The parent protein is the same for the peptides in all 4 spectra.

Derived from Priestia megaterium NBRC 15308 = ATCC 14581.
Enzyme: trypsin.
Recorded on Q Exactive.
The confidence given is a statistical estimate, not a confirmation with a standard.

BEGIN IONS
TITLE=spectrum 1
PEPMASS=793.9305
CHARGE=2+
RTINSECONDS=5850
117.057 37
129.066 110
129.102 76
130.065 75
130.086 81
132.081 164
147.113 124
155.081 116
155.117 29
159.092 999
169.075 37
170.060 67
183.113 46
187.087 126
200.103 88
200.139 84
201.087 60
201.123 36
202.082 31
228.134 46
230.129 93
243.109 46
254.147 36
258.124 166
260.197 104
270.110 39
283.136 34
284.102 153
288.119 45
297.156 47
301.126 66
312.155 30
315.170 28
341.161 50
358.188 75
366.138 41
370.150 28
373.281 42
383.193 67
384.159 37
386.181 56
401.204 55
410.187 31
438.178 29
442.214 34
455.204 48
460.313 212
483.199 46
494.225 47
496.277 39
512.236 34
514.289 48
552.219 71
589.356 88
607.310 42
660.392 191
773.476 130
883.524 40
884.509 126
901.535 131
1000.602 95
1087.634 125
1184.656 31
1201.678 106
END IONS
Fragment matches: 147.113 = y1 +K; 260.197 = y2 +I; 373.281 = y3 +L; 460.313 = y4 +S; 589.356 = y5 +E; 660.392 = y6 +A; 773.476 = y7 +I; 901.535 = y8 +Q; 1000.602 = y9 +V; 1087.634 = y10 +S; 1201.678 = y11 +N; 129.066 = b2 +GA; 200.103 = b3 +A; 386.181 = b4 +W; 129.102 = y1-H2O; 130.086 = y1-NH3; 883.524 = y8-H2O; 884.509 = y8-NH3; 1184.656 = y11-NH3; 483.199 = b5-NH3; 358.188 = a4; 183.113 = int SL-H2O; 200.139 = int VQ-CO; 201.087 = int AE; 201.123 = int SL; 202.082 = int NS; 228.134 = int VQ; 230.129 = int AW-CO; 258.124 = int AW; 270.110 = int AES-H2O; 288.119 = int AES; 401.204 = int IAES; 159.092 = imm(W)
Top candidate: GAAWNSVQIAESLIK [firm]

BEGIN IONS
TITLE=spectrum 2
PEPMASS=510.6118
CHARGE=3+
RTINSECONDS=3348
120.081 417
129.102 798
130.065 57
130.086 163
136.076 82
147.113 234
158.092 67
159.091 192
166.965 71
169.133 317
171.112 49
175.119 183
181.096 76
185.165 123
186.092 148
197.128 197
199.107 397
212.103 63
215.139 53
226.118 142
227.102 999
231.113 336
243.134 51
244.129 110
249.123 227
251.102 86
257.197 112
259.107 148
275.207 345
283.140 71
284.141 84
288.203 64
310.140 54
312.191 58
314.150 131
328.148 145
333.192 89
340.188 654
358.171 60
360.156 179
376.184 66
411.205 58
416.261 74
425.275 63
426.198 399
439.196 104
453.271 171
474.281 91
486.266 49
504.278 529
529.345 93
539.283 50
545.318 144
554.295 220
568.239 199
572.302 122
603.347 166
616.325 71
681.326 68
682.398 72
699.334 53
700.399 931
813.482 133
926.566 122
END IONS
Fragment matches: 147.113 = y1 +K; 275.207 = y2 +K; 504.278 = y5 +GGD; 603.347 = y6 +V; 700.399 = y7 +P; 813.482 = y8 +L; 926.566 = y9 +I; 129.102 = y1-H2O; 130.086 = y1-NH3; 257.197 = y2-H2O; 486.266 = y5-H2O; 244.129 = y5-NH3++; 259.107 = b2-H2O; 360.156 = b3-H2O; 699.334 = b6-H2O; 249.123 = a2; 310.140 = int TPE-H2O; 328.148 = int TPE; 340.188 = int PEI; 358.171 = int GGDK; 426.198 = int PVGGD; 453.271 = int PEIL; 554.295 = int PVGGDK; 120.081 = imm(F)
Top candidate: EFTPEILPVGGDKK [firm]

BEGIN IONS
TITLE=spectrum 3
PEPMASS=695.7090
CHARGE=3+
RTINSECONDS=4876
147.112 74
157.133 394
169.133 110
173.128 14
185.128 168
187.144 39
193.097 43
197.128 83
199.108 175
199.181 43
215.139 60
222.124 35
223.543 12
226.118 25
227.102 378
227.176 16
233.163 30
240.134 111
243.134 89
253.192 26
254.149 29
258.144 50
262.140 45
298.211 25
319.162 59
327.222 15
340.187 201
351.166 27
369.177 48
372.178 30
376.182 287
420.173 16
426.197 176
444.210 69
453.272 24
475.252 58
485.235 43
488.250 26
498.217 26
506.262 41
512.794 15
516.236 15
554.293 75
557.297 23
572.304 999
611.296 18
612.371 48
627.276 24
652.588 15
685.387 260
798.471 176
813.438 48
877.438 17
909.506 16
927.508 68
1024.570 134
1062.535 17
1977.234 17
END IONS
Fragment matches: 147.112 = y1 +K; 262.140 = y2 +D; 319.162 = y3 +G; 376.182 = y4 +G; 475.252 = y5 +V; 572.304 = y6 +P; 685.387 = y7 +L; 798.471 = y8 +I; 927.508 = y9 +E; 1024.570 = y10 +P; 512.794 = y10++; 185.128 = b2 +AI; 298.211 = b3 +L; 813.438 = b7; 554.293 = y6-H2O; 909.506 = y9-H2O; 157.133 = a2; 169.133 = int PV-CO; 197.128 = int PV; 199.108 = int TP; 199.181 = int IL-CO; 215.139 = int LE-CO; 227.102 = int PE; 227.176 = int IL; 240.134 = int EK-H2O; 243.134 = int LE; 254.149 = int PVG; 258.144 = int EK; 340.187 = int PEI; 372.178 = int LEE; 426.197 = int PVGGD; 453.272 = int PEIL; 506.262 = int KEFT
Top candidate: AILEEKEFTPEILPVGGDK [firm]

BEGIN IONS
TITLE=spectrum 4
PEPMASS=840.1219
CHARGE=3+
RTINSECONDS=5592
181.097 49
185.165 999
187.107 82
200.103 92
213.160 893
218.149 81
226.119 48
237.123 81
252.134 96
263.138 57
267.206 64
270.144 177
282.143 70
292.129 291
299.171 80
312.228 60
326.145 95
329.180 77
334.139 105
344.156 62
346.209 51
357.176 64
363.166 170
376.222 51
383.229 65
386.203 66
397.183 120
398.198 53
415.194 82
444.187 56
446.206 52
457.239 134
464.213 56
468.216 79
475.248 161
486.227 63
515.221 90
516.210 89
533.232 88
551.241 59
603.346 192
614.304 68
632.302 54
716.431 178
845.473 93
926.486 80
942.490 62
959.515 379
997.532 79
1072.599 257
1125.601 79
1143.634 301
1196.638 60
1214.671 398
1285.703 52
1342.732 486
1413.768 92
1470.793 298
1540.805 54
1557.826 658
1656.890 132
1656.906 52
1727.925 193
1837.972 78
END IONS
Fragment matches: 218.149 = y2 +AK; 346.209 = y3 +Q; 475.248 = y4 +E; 603.346 = y5 +K; 716.431 = y6 +L; 845.473 = y7 +E; 959.515 = y8 +N; 1072.599 = y9 +I; 1143.634 = y10 +A; 1214.671 = y11 +A; 1285.703 = y12 +A; 1342.732 = y13 +G; 1413.768 = y14 +A; 1470.793 = y15 +G; 1557.826 = y16 +S; 1656.890 = y17 +V; 1727.925 = y18 +A; 213.160 = b2 +VL; 312.228 = b3 +V; 329.180 = y3-NH3; 457.239 = y4-H2O; 942.490 = y8-NH3; 1540.805 = y16-NH3; 1837.972 = y19-H2O; 185.165 = a2; 187.107 = int VS; 200.103 = int QA; 292.129 = int YQ; 299.171 = int QAV; 357.176 = int INE; 363.166 = int YQA; 386.203 = int KEQ; 464.213 = int TYQA
Top candidate: VLVSTYQAVSGAGAAAINELKEQAK [firm]

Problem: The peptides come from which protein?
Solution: Aspartate-semialdehyde dehydrogenase (asd, A0A0B6ATD4).

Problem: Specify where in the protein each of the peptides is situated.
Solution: VLVSTYQAVSGAGAAAINELKEQAK (151-175), AILEEKEFTPEILPVGGDK (176-194), EFTPEILPVGGDKK (182-195), GAAWNSVQIAESLIK (328-342).

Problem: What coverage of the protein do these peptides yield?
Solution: Together they cover 60 out of 347 residues (17%).